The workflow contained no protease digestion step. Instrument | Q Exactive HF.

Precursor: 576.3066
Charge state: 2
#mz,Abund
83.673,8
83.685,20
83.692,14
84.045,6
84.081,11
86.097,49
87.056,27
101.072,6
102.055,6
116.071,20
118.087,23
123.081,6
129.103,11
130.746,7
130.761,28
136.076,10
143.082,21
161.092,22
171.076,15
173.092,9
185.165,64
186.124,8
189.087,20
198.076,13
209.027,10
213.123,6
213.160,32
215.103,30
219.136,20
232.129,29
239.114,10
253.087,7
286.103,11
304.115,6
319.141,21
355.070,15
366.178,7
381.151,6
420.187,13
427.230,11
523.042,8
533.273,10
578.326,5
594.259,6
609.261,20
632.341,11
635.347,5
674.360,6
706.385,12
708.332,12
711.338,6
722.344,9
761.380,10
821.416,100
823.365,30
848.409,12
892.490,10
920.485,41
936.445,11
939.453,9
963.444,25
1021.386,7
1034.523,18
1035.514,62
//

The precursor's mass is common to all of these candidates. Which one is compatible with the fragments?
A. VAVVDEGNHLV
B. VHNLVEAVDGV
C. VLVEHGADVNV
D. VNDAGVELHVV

C, sequence VLVEHGADVNV.

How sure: 99%
Peak assignments: 118.087 (y1); 232.129 (y2); 711.338 (y7); 939.453 (y9); 213.160 (b2); 578.326 (b5); 635.347 (b6); 706.385 (b7); 821.416 (b8); 920.485 (b9); 1034.523 (b10); 215.103 (y2-NH3); 823.365 (y8-NH3); 1035.514 (y10-NH3); 185.165 (a2); 892.490 (a9); 366.178 (int VEH); 381.151 (int HGAD); 84.045 (immonium E-H2O); 86.097 (immonium L/I); 87.056 (immonium N); 102.055 (immonium E)